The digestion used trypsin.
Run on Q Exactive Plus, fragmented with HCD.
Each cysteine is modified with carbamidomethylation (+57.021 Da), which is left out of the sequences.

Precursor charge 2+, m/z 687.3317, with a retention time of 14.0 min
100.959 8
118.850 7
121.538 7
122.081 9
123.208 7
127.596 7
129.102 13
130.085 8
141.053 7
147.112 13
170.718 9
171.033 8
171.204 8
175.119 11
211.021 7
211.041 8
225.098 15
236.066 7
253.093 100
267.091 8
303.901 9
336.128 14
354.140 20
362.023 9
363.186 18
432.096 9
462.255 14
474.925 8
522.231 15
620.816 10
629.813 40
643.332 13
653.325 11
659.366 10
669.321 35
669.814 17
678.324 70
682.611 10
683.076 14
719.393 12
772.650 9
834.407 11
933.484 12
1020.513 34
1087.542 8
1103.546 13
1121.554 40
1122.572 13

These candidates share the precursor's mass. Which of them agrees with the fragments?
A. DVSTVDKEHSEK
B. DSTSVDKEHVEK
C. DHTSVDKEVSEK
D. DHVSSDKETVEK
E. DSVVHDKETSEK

Answer: C, DHTSVDKEVSEK. Per candidate, the matched b and y ions number 3 for A, 2 for B, 11 for C, 4 for D and 3 for E.

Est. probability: 99%
Annotated peaks:
147.11	y1
363.19	y3
462.26	y4
719.39	y6
834.41	y7
933.48	y8
1020.51	y9
1121.55	y10
629.81	y11²⁺
253.09	b2
354.14	b3
129.10	y1-H2O
130.09	y1-NH3
1103.55	y10-H2O
620.82	y11-H2O²⁺
336.13	b3-H2O
522.23	b5-H2O
225.10	a2
678.32	p-H2O²⁺